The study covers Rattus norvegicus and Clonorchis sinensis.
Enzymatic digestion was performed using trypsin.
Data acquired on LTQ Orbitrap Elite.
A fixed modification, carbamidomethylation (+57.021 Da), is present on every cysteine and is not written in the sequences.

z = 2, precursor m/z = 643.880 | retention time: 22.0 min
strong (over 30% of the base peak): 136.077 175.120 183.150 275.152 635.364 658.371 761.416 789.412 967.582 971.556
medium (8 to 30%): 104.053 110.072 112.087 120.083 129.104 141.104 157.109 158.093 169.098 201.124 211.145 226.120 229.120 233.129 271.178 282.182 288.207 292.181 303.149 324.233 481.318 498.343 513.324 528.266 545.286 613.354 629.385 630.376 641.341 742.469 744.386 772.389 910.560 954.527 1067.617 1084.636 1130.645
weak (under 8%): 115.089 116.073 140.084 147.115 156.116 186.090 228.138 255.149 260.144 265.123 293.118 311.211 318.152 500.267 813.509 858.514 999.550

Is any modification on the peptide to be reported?
No reportable modification.

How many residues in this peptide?
The peptide is 11 residues long.

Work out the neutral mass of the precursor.
It is 1285.745 Da, since (m/z − 1.00728) × 2 gives that value.

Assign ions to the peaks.
ion	m/z
y1	175.120
y2	288.207
y4	498.343
y5	629.385
y6	742.469
y7	813.509
y8	910.560
y9	967.582
y10	1130.645
b5	545.286
b6	658.371
b7	789.412
b9	999.550
y1-H2O	157.109
y1-NH3	158.093
y2-NH3	271.178
y4-NH3	481.318
b2-NH3	303.149
b6-NH3	641.341
b7-NH3	772.389
a2	292.181
a6	630.376
a7	761.416
a9	971.556
parent-NH3 2+	635.364
internal PA-CO	141.104
internal PA	169.098
internal PI-CO	183.150
internal PI	211.145
internal GPA	226.120
internal PAL	282.182
imm M	104.053
imm R-NH3	112.087
imm Y	136.077

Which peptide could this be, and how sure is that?
RYGPALMPILR
Probability: 0.99
Runners-up: n/a

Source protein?
Succinate dehydrogenase flavoprotein subunit 4 SDH4 (CSKR_102019, A0A8T1MXC2, Clonorchis sinensis), residues 109 to 119.

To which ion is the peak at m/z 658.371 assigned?
The peak at m/z 658.371 is b6: the first 6 residues (RYGPAL), charge 1+.